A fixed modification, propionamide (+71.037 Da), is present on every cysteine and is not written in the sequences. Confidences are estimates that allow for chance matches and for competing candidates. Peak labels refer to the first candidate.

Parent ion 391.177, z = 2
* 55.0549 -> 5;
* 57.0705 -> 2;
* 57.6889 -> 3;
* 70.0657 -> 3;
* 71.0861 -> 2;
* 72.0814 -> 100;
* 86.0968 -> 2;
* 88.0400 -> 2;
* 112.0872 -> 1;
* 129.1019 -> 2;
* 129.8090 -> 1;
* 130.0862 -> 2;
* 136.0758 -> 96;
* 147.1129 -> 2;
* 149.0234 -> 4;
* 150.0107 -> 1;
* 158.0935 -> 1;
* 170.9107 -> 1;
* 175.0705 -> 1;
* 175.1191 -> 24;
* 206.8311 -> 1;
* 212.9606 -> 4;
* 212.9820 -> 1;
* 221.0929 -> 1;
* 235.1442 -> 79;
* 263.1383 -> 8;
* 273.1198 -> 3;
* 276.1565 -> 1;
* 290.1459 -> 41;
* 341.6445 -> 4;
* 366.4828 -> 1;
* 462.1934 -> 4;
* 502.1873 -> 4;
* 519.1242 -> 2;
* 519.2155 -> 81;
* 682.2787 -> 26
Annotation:
- 175.1191: y1
- 290.1459: y2
- 462.1934: y4
- 519.2155: y5
- 682.2787: y6
- 341.6445: y6^2+
- 263.1383: b2
- 158.0935: y1-NH3
- 273.1198: y2-NH3
- 502.1873: y5-NH3
- 235.1442: a2
- 221.0929: int YG
- 72.0814: immonium V
- 88.0400: immonium D
- 112.0872: immonium R-NH3
- 136.0758: immonium Y
Rank 1: VYGGDDR
How sure: firm
Formula: C32H48N10O13; Bond coverage: 5 of 6; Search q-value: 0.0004; Protein match: Hydroxyacylglutathione hydrolase, mitochondrial (HAGH, Q3B7M2); Location: 123-129; Measured neutral mass: 780.339 Da; Stretches of unproven order: G4-D5

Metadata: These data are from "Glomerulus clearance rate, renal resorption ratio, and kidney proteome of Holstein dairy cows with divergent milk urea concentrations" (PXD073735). Species: Bos taurus. Experimental condition: strain: German Holstein; material: kidney cortex and medulla; medium: total mixed ration, 15% crude protein. The protease used was trypsin. The spectra were recorded on Q Exactive HF.